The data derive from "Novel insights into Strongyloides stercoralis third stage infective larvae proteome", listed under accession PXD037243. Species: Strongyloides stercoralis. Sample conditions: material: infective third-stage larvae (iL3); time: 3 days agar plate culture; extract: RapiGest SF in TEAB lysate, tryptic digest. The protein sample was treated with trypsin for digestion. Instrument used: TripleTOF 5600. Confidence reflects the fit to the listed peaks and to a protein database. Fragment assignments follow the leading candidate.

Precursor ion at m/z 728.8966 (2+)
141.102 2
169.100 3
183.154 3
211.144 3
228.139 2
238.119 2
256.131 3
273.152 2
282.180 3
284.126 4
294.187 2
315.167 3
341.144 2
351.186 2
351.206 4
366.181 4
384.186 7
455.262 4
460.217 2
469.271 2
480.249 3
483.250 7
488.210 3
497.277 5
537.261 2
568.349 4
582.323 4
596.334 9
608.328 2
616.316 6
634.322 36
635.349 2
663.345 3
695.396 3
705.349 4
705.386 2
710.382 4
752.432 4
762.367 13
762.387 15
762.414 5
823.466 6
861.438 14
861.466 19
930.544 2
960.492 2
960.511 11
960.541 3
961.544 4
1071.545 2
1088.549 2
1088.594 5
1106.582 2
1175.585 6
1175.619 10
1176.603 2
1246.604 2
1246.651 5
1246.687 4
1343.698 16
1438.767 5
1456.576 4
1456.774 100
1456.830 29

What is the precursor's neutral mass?
That works out to 1455.779 Da: (m/z − 1.00728) × 2.

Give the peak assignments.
{"351.206": "y3 +GFK", "480.249": "y4 +E", "537.261": "y5 +G", "634.322": "y6 +P", "705.349": "y7 +A", "762.387": "y8 +G", "861.438": "y9 +V", "960.511": "y10 +V", "1088.594": "y11 +Q", "1175.619": "y12 +S", "1246.651": "y13 +A", "1343.698": "y14 +P", "211.144": "b2 +IP", "282.180": "b3 +A", "497.277": "b5 +SQ", "596.334": "b6 +V", "695.396": "b7 +V", "752.432": "b8 +G", "823.466": "b9 +A", "1106.582": "b12 +PGE", "616.316": "y6-H2O", "1071.545": "y11-NH3", "663.345": "y14-H2O++", "568.349": "a6", "1456.774": "prec", "238.119": "internal PAS-H2O", "256.131": "internal PAS", "284.126": "internal PGE", "315.167": "internal SQV", "341.144": "internal PGEG", "384.186": "internal PASQ", "582.323": "internal PASQVV"}

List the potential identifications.
IPASQVVGAPGEGFK - confident

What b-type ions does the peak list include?
b2, b3, b5, b6, b7, b8, b9 and b12.

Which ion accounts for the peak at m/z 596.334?
Ion: b6. m/z: 596.334. Corresponds to the first 6 residues (IPASQV), charge 1+.

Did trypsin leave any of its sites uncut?
Count: 0.

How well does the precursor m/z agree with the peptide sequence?
Theory gives m/z 728.8934; the error is then +4.4 ppm.